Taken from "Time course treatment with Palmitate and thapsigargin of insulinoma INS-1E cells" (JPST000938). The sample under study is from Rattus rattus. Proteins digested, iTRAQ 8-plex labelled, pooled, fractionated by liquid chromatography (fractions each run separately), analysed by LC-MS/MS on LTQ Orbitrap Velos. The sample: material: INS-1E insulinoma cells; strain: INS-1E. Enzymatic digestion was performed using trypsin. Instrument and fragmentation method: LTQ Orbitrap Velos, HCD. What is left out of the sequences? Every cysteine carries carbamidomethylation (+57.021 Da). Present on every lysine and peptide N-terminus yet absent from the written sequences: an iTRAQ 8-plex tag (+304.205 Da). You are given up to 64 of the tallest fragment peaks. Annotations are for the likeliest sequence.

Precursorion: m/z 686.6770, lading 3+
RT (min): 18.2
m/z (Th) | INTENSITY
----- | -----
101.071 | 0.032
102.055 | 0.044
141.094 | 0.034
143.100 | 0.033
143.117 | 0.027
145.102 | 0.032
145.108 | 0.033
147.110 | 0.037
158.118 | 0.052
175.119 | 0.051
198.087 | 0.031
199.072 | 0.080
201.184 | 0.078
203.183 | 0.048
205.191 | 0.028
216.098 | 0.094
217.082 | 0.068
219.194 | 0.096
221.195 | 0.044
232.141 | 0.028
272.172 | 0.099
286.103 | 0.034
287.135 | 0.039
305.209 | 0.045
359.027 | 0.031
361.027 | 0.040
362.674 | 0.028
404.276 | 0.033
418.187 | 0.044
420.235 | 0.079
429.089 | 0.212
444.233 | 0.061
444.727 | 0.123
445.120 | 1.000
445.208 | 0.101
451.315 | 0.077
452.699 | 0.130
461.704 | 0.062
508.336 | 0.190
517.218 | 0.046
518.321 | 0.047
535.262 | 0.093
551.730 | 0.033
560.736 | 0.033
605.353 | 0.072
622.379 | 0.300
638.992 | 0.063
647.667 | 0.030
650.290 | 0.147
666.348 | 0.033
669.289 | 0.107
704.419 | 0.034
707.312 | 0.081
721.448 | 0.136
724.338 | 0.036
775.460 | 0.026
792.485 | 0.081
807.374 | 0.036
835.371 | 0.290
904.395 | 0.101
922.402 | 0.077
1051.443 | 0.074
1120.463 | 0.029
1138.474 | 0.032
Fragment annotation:
ion	m/z
y1 +K	451.315
y2 +G	508.336
y3 +N	622.379
y4 +V	721.448
y5 +A	792.485
b1 +D	420.235
b2 +D	535.262
b3 +D	650.290
b4 +G	707.312
b5 +Q	835.371
b6 +S	922.402
b7 +E	1051.443
b8 +S	1138.474
y3-NH3	605.353
y4-NH3	704.419
y5-NH3	775.460
b6-H2O	904.395
b8-H2O	1120.463
a5	807.374
int(SQA)	287.135
imm(Q)	101.071
imm(E)	102.055
tag ion	305.209
Proposed sequence: DDDGQSESQAVNGK - 99%
Modifications: only the fixed ones
Calculated monoisotopic mass: 2057.0123 Da
Bonds covered: 13 of 13
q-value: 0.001
Residues the ladder does not order: none